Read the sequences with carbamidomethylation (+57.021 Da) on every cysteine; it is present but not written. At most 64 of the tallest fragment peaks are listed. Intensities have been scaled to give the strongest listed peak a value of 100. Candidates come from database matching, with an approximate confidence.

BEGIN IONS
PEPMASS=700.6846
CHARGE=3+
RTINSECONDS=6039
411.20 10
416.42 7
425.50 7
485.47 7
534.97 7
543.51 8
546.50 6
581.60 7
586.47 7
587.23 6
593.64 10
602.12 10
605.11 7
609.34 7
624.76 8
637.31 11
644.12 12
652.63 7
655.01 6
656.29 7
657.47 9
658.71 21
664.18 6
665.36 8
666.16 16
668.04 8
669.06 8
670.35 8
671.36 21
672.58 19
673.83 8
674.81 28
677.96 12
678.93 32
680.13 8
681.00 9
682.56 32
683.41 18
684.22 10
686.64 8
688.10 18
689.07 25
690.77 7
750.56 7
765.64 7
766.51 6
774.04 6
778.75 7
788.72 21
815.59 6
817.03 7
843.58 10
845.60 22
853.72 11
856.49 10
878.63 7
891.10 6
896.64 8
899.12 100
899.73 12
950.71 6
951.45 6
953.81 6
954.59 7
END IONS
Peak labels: none
Top hit: unidentified
Neutral mass: 2099.032 Da

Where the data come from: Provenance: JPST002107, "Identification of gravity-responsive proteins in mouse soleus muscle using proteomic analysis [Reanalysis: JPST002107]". The sample originates from Mus musculus. Soleus muscle proteins, apparently split into soluble and insoluble fractions, tryptic digestion, LC-MS/MS data-dependent acquisition on LTQ Orbitrap Elite; Mascot search against UniProt, 1% FDR; label-free quantification in Progenesis. Experimental condition: strain: C57BL/6J; material: soleus muscle; treatment: hindlimb unloading. Proteolytic enzyme: trypsin. Recorded on LTQ Orbitrap Elite. Fragment m/z values are accurate only to about 0.5.